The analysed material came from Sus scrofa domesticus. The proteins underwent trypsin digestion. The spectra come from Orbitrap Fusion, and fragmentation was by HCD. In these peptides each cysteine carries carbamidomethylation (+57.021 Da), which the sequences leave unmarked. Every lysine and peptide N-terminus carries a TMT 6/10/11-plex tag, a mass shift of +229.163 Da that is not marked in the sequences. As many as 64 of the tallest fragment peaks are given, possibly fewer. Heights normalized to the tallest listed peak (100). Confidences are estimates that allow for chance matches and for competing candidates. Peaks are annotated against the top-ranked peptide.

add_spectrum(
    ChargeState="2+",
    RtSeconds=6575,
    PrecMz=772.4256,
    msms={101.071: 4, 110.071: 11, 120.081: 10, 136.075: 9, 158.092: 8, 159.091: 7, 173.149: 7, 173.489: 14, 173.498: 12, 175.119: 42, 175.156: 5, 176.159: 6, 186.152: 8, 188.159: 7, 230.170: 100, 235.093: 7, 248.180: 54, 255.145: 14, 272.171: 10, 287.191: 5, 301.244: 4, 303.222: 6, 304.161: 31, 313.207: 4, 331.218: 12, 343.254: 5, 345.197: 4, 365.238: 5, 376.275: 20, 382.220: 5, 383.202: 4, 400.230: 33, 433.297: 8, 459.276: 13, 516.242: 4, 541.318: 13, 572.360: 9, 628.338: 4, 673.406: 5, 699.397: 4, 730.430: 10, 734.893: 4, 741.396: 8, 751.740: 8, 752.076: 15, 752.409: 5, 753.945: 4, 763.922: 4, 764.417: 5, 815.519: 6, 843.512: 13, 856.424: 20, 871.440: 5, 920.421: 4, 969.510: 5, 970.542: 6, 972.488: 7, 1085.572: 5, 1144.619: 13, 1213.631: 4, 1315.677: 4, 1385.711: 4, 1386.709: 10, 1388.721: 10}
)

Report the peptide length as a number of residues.
It has 11 residues.

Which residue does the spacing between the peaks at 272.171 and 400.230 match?
Measured gap 128.059 versus residue mass 128.059: a match to glutamine (Q).

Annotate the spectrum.
- 230.170: whole tag
- 175.119: y1
- 400.230: y3
- 255.145: y2-17
- 459.276: b2
- 843.512: b6
- 1144.619: b8
- 331.218: b1
- 730.430: b5
- 272.171: y2
- 572.360: b3
- 158.092: y1-17
- 159.091: immonium W
- 972.488: y8
- 303.222: a1
- 815.519: a6
- 1085.572: y9
- 382.220: y3-18
- 871.440: y7
- 673.406: b4
- 101.071: immonium Q
- 1213.631: y10
- 383.202: y3-17

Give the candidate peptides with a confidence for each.
TQLTGLWDQPR
Match probability: 0.99